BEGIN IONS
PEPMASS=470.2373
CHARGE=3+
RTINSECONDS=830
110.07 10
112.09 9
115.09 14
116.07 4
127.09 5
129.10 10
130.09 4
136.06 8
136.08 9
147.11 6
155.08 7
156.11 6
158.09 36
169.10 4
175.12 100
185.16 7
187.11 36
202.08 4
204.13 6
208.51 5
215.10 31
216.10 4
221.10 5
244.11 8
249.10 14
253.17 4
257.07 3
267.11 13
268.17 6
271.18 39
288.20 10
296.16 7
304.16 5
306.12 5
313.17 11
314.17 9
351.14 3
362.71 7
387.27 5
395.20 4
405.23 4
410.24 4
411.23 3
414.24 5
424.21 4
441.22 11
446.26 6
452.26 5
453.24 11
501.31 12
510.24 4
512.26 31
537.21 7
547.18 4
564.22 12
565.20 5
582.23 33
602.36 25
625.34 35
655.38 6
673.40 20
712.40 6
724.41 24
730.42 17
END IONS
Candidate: EHGSGNPGATNVLR
Assignment confidence: 0.99
Other contenders: nothing close
Calculated mass: 1407.6855 Da; Intensity explained: 52%; Cleavages seen: 9 of 13
Assigned peaks:
110.07  immonium H
112.09  immonium R-NH3
127.09  int. PG-CO
155.08  int. PG
158.09  y1-NH3
175.12  y1
202.08  int. GSG
249.10  b2-H2O
267.11  b2
271.18  y2-NH3
288.20  y2
306.12  b3-H2O
387.27  y3
405.23  y8-H2O^2
414.24  y8^2
501.31  y4
564.22  b6-H2O
565.20  b6-NH3
582.23  b6
602.36  y5
655.38  y6-H2O
673.40  y6
712.40  y7-H2O
730.42  y7

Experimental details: Proteins were proteolysed with trypsin. Acquisition details: instrument Q Exactive, fragmentation HCD.